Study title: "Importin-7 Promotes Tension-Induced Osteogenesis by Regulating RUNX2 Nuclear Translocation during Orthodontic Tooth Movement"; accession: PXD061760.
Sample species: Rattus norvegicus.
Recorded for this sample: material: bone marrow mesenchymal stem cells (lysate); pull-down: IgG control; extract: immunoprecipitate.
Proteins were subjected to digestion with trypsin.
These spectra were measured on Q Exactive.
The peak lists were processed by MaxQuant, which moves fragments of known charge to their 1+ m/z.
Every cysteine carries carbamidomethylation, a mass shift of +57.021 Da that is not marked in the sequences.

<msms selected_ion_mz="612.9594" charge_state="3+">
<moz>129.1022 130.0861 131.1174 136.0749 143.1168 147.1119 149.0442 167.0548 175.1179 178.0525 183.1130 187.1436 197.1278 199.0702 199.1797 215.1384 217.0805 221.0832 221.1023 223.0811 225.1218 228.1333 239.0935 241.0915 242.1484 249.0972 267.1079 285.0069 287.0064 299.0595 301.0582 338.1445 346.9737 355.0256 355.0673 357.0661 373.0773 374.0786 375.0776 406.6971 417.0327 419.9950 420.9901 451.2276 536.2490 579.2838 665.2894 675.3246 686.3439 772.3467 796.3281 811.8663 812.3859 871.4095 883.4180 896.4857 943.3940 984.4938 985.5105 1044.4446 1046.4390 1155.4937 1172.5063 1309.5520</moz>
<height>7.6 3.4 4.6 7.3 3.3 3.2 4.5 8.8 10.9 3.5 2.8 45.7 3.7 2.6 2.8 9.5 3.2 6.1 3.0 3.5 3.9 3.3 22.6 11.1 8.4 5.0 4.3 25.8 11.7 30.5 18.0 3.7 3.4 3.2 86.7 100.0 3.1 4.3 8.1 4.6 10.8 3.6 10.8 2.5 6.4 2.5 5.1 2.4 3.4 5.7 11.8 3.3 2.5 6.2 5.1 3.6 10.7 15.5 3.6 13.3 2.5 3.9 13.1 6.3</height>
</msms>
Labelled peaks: [(175.1179, "y1+ +R"), (536.2490, "y4+ +EMT"), (665.2894, "y5+ +E"), (796.3281, "y6+ +M"), (943.3940, "y7+ +F"), (1044.4446, "y8+ +T"), (1172.5063, "y9+ +Q"), (1309.5520, "y10+ +H"), (811.8663, "y13++ +IAE"), (215.1384, "b2+ +TL"), (197.1278, "b2-H2O+"), (772.3467, "b13-H2O++"), (187.1436, "a2+"), (338.1445, "int(AEH)"), (451.2276, "int(IAEH)")]
Candidate: TLIAEHQTFMEEMTR
Confidence in the match: near certain, 99%
Modifications: none
Molecular formula: C78H125N21O26S2
Calculated monoisotopic mass: 1835.8546 Da
Precursor error: +1.0 ppm
Matched intensity: 23%
Backbone bonds with an ion: 9 of 14
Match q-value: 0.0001